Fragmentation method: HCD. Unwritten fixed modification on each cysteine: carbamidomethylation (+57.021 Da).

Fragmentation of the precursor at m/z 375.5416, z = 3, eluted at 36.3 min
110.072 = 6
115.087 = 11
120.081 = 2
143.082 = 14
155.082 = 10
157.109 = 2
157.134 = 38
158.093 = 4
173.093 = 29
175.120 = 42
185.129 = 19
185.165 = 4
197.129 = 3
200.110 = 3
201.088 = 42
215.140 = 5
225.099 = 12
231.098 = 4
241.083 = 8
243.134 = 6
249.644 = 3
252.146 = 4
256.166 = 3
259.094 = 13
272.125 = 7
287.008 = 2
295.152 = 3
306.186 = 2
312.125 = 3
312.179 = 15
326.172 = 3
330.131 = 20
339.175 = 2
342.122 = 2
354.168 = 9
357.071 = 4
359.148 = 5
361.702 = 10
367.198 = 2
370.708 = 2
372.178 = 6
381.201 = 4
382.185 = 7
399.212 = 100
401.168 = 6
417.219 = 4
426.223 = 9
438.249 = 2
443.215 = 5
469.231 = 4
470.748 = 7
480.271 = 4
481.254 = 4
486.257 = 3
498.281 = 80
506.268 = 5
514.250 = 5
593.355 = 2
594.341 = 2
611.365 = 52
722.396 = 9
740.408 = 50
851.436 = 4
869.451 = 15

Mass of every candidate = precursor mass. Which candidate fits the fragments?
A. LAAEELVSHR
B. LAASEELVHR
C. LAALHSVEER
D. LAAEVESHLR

A

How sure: 99%
Interpreted peaks: H immonium (110.072) | internal AA-CO (115.087) | internal AA (143.082) | y1-H2O (157.109) | a2 (157.134) | y1-NH3 (158.093) | internal AE-CO (173.093) | y1 (175.120) | b2 (185.129) | y3++ (200.110) | internal AE (201.088) | internal EL-CO (215.140) | internal SH (225.099) | internal EE-CO (231.098) | internal EE-H2O (241.083) | internal EL (243.134) | y4++ (249.644) | b3 (256.166) | internal EE (259.094) | internal AAE (272.125) | y2-NH3 (295.152) | y5++ (306.186) | y2 (312.179) | internal AEE (330.131) | internal EEL-H2O (354.168) | y6-H2O++ (361.702) | b4-H2O (367.198) | y6++ (370.708) | internal EEL (372.178) | y3-H2O (381.201) | y3-NH3 (382.185) | y3 (399.212) | internal AAEE (401.168) | y7-H2O++ (426.223) | internal AEEL (443.215) | y8++ (470.748) | y4-H2O (480.271) | y4-NH3 (481.254) | a5 (486.257) | y4 (498.281) | y9++ (506.268) | b5 (514.250) | y5-H2O (593.355) | y5-NH3 (594.341) | y5 (611.365) | y6-H2O (722.396) | y6 (740.408) | y7-H2O (851.436) | y7 (869.451)